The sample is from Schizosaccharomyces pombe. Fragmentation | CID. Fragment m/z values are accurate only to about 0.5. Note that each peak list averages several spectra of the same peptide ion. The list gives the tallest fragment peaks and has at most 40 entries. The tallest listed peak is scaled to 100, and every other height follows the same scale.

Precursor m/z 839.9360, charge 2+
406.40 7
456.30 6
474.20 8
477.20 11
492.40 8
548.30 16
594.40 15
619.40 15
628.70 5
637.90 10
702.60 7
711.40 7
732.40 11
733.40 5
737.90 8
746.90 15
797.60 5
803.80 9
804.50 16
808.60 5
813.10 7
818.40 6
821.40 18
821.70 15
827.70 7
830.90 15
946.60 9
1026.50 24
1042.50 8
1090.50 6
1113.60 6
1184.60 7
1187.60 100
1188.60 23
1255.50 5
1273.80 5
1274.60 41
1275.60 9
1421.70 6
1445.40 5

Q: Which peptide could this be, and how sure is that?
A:
* SVAFSPGSTLLAAAGDSK - 99%

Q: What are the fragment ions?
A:
1187.60 → y13
1274.60 → y14
1188.60 → y13 13C
548.30 → y6
594.40 → y13²⁺
830.90 → p-H2O²⁺
619.40 → y7
746.90 → y16²⁺
732.40 → y8
477.20 → y5
637.90 → y14²⁺
1275.60 → y14 13C
946.60 → y10
474.20 → b5-H2O
737.90 → y16-H2O²⁺
492.40 → b5
1042.50 → b11-H2O
711.40 → y15²⁺
702.60 → y15-H2O²⁺
406.40 → y4
1184.60 → b13-H2O
1113.60 → b12-H2O
1090.50 → y12
1421.70 → y15
1255.50 → b14-H2O
1273.80 → b14